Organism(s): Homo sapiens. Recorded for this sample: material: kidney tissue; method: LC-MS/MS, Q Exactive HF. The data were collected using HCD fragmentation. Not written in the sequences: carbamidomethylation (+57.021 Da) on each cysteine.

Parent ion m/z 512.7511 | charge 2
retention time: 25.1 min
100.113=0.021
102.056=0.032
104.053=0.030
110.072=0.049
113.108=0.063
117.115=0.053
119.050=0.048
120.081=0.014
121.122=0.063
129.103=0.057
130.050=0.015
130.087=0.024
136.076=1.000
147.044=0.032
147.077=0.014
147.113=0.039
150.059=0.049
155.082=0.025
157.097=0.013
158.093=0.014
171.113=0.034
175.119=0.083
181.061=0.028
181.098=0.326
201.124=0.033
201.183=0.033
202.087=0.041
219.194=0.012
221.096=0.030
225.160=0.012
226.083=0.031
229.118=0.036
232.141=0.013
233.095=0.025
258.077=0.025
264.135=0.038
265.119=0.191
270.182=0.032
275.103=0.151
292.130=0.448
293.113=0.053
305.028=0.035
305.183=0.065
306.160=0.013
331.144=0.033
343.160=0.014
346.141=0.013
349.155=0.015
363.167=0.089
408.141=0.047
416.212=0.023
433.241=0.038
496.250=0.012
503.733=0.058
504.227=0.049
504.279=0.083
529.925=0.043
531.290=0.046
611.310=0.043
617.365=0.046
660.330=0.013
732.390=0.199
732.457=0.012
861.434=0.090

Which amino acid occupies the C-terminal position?
The residue is lysine (K).

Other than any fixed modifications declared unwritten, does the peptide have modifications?
Negative.

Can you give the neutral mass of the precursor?
Result 1023.488 Da; calc: (m/z − 1.00728) × 2.

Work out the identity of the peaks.
y1	147.113
y3	305.183
y4	433.241
y5	504.279
y6	617.365
y7	732.390
y8	861.434
b2	293.113
b3	408.141
y1-H2O	129.103
y1-NH3	130.087
y4-NH3	416.212
b2-H2O	275.103
a2	265.119
int DI-CO	201.124
int DI	229.118
imm. E	102.056
imm. Y	136.076

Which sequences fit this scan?
1) YEDIAQGTK (0.99)

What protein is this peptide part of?
Transmembrane emp24 domain-containing protein 7 (TMED7, Q9Y3B3), residues 50 to 58.